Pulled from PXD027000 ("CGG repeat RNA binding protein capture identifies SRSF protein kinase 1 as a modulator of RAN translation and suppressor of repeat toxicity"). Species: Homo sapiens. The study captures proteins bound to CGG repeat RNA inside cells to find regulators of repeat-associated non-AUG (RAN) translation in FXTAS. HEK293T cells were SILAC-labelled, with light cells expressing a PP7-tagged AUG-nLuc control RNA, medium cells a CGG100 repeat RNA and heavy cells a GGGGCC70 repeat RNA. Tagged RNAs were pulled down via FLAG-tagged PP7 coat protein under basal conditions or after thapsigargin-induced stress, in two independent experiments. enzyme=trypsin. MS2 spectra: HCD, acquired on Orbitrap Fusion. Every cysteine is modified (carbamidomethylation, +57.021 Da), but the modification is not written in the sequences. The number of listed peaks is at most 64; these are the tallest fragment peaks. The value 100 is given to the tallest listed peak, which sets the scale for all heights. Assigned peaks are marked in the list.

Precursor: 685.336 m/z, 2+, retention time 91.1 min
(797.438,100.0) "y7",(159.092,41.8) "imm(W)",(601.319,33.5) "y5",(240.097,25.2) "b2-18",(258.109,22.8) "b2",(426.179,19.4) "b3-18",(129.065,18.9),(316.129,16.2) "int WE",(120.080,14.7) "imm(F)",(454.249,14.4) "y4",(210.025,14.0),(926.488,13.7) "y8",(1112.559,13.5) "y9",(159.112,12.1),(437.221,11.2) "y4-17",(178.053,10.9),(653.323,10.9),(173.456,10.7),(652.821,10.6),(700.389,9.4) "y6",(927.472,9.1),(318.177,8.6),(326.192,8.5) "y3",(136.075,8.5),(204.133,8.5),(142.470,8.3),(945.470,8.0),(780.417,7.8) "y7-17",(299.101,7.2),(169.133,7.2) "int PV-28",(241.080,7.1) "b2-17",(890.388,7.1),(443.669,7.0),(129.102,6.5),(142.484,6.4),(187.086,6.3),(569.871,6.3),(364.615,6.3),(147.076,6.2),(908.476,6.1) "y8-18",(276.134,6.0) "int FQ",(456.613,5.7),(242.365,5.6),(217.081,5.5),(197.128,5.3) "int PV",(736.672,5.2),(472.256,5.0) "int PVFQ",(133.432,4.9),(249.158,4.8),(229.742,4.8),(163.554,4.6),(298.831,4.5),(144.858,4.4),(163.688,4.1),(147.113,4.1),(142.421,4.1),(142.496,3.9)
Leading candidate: EQWEPVFQNGK[+8.0142]
Estimated confidence: 0.99
Alternatives: nothing close
Calculated mass: 1368.6554 Da | Bond coverage: 7 of 10 | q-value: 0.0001 | Measured neutral mass: 1368.657 Da | Order not shown by the fragments: E1-Q2, N9-K11